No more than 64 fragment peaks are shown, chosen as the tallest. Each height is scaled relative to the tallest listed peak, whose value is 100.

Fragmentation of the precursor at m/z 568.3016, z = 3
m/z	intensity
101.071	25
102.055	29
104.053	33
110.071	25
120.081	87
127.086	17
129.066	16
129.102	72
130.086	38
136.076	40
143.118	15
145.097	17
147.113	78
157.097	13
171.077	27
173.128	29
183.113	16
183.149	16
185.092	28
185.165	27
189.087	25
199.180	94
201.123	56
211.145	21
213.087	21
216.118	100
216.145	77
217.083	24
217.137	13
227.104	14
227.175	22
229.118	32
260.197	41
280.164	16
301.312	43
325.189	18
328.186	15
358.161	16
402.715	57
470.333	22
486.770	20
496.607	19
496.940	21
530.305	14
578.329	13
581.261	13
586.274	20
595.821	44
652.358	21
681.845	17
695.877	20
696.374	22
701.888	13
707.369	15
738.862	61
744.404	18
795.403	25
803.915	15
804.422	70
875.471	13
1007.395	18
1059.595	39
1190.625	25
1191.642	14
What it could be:
1) VEVEEITVPEGFVQK | 0.99
Chemical formula: C77H123N17O26
Monoisotopic mass: 1701.8825 Da
Bonds covered: 7 of 14
Precursor neutral mass: 1701.883 Da
Order not fixed by the main ion series: V1-E2, I6-V8, G11-Q14
Assigned peaks: Q immonium 101.071, E immonium 102.055, F immonium 120.081, y1-H2O 129.102, y1-NH3 130.086, y1 147.113, a2 201.123, b2 229.118, b3 328.186, int. EVE 358.161, y7 2+ 402.715, y5 578.329, b5 586.274, y6 707.369, y7 804.422

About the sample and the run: Source organism: Mus musculus. Sample conditions: strain: C57BL/10J; extract: SDS lysate, MED FASP LysC and trypsin digest. Protease: trypsin. Fragmentation was carried out by HCD, with Q Exactive HF as the instrument.